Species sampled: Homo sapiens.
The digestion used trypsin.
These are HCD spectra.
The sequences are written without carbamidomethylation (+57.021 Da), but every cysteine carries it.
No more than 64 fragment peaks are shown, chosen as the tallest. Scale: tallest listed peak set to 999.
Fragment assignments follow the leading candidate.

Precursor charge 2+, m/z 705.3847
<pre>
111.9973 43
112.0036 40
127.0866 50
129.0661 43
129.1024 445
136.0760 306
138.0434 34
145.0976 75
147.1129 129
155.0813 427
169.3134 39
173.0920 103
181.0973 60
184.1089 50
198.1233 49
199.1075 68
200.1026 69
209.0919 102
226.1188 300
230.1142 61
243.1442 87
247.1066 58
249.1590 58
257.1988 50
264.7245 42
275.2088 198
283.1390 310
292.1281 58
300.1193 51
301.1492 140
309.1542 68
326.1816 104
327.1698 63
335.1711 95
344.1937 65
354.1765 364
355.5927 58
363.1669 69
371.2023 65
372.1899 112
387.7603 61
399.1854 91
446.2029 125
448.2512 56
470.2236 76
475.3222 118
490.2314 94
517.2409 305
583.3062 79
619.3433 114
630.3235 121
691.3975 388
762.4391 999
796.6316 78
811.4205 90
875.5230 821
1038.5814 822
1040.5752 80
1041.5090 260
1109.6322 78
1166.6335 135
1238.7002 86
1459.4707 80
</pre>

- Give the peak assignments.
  [(147.1129, "y1 +K"), (275.2088, "y2 +K"), (475.3222, "y4 +TV"), (691.3975, "y6 +SQ[+0.9840]"), (762.4391, "y7 +A"), (875.5230, "y8 +I"), (1038.5814, "y9 +Y"), (1109.6322, "y10 +A"), (1166.6335, "y11 +G"), (619.3433, "y12++ +A"), (173.0920, "b2 +AT"), (301.1492, "b4 +AG"), (372.1899, "b5 +A"), (129.1024, "y1-H2O"), (257.1988, "y2-H2O"), (155.0813, "b2-H2O"), (226.1188, "b3-H2O"), (283.1390, "b4-H2O"), (354.1765, "b5-H2O"), (517.2409, "b6-H2O"), (630.3235, "b7-H2O"), (145.0976, "a2"), (344.1937, "a5"), (129.0661, "internal AG"), (200.1026, "internal AGA"), (230.1142, "internal TAG"), (292.1281, "internal GAY"), (363.1669, "internal AGAY"), (136.0760, "Imm-Y")]

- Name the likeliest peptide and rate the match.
  ATAGAYIASQ[+0.9840]TVKK 0.99

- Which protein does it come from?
  Proteasome subunit beta type-5 (PSMB5, P28074), residues 79 to 92.